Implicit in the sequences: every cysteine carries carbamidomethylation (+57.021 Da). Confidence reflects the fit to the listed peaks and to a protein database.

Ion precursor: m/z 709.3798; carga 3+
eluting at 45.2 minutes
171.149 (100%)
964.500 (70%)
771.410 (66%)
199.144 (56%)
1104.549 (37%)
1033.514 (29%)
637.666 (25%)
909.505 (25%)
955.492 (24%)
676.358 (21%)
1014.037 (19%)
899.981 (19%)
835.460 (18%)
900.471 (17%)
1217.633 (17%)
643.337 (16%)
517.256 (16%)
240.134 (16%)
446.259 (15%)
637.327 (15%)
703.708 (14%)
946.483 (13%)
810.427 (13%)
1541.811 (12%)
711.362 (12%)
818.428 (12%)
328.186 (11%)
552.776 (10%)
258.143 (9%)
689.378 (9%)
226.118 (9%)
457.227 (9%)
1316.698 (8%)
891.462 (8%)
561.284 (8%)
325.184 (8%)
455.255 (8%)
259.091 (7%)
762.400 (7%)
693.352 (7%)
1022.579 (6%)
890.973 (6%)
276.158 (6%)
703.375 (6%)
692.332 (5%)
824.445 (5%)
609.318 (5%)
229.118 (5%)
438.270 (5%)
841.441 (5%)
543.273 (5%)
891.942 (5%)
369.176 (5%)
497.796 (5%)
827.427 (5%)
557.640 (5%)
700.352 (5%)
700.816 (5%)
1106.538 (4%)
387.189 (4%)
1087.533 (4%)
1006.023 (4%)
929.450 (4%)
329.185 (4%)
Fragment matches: 171.15 -> a(2), 964.50 -> y(17)^2, 771.41 -> y(14)^2, 199.14 -> b(2), 1104.55 -> y(10), 1033.51 -> y(9), 909.51 -> b(8), 955.49 -> y(17)-H2O^2, 676.36 -> y(18)^3, 1014.04 -> y(18)^2, 899.98 -> y(16)^2, 835.46 -> y(15)^2, 1217.63 -> y(11), 643.34 -> y(17)^3, 517.26 -> y(9)^2, 446.26 -> y(4), 703.71 -> precursor-NH3^3, 946.48 -> y(8), 810.43 -> b(7), 1541.81 -> y(14), 818.43 -> y(7), 328.19 -> b(3), 552.78 -> y(10)^2, 258.14 -> y(2)-H2O, 689.38 -> y(6), 226.12 -> int(PQ), 457.23 -> b(4), 1316.70 -> y(12), 891.46 -> y(16)-NH3^2, 561.28 -> y(5), 325.18 -> int(PQV), 455.26 -> b(8)^2, 259.09 -> int(EE), 762.40 -> y(14)-H2O^2, 1022.58 -> b(9), 890.97 -> y(16)-H2O^2, 276.16 -> y(2), 703.38 -> precursor-H2O^3, 609.32 -> y(11)^2, 229.12 -> int(VE), 438.27 -> int(PQVI), 543.27 -> y(5)-H2O, 369.18 -> int(EEK-H2O), 387.19 -> int(EEK), 1087.53 -> y(10)-NH3, 929.45 -> y(8)-NH3
Top hit: VVEEKPQVIASQEKDGLEK
Estimated probability: 0.99
Modifications: none
Share of listed intensity explained: 84%
Backbone bonds with an ion: 15 of 18
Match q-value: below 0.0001
Precursor neutral mass: 2125.118 Da
Residues whose order the peaks leave open: P6-Q7, G16-L17, E18-K19

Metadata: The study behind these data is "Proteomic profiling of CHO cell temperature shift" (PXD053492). The biological source of the sample is Cricetulus griseus. Recorded for this sample: strain: CHO-K1 (monoclonal antibody producing); material: cells; medium: SFM-II; treatment: 37 °C (no shift). Protease: trypsin. The peptide ions were fragmented by HCD; the mass spectrometer was Orbitrap Eclipse.